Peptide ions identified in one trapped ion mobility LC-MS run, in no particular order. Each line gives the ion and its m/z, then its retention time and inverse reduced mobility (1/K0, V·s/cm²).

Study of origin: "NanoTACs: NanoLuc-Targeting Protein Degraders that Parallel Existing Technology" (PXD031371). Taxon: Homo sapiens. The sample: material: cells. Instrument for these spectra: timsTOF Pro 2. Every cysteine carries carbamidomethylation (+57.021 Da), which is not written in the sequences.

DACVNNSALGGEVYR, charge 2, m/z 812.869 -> 1/K0 1.002, RT 60.6 min
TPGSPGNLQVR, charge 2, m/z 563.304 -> 1/K0 0.820, RT 42.6 min
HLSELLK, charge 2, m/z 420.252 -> 1/K0 0.836, RT 40.2 min
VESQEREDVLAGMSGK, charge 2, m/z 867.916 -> 1/K0 1.045, RT 51.9 min
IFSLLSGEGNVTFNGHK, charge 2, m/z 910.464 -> 1/K0 1.153, RT 85.7 min
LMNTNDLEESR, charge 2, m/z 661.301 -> 1/K0 0.904, RT 50.6 min
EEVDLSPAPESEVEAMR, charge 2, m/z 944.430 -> 1/K0 1.086, RT 79.7 min
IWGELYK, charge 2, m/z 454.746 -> 1/K0 0.826, RT 65.1 min
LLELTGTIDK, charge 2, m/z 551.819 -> 1/K0 0.863, RT 71.5 min
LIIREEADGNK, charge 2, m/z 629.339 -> 1/K0 0.909, RT 38.1 min
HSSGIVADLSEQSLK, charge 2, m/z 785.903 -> 1/K0 1.023, RT 64.1 min
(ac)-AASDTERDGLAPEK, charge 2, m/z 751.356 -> 1/K0 0.996, RT 44.7 min
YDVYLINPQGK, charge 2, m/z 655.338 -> 1/K0 0.918, RT 74.3 min
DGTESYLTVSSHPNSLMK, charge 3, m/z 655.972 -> 1/K0 0.903, RT 71.3 min
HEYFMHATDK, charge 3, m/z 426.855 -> 1/K0 0.712, RT 34.5 min
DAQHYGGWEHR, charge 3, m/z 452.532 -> 1/K0 0.722, RT 34.4 min
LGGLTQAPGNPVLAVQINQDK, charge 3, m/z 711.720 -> 1/K0 0.962, RT 88.2 min
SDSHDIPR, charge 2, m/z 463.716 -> 1/K0 0.770, RT 12.0 min
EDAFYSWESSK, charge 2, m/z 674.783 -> 1/K0 0.910, RT 70.7 min
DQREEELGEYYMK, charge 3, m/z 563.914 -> 1/K0 0.821, RT 62.5 min
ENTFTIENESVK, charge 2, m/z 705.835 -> 1/K0 0.945, RT 58.6 min
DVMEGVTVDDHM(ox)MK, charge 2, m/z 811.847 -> 1/K0 1.052, RT 59.3 min
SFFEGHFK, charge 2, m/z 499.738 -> 1/K0 0.809, RT 53.1 min
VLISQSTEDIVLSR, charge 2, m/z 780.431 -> 1/K0 1.013, RT 82.8 min
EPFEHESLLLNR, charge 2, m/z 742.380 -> 1/K0 0.999, RT 69.0 min
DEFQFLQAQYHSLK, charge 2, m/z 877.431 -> 1/K0 1.137, RT 89.3 min
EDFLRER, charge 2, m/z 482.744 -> 1/K0 0.782, RT 51.8 min
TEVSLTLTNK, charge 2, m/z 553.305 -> 1/K0 0.856, RT 55.4 min
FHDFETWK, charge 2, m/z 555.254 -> 1/K0 0.843, RT 56.7 min
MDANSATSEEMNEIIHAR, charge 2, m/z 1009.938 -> 1/K0 1.148, RT 78.3 min
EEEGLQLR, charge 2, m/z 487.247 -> 1/K0 0.807, RT 44.4 min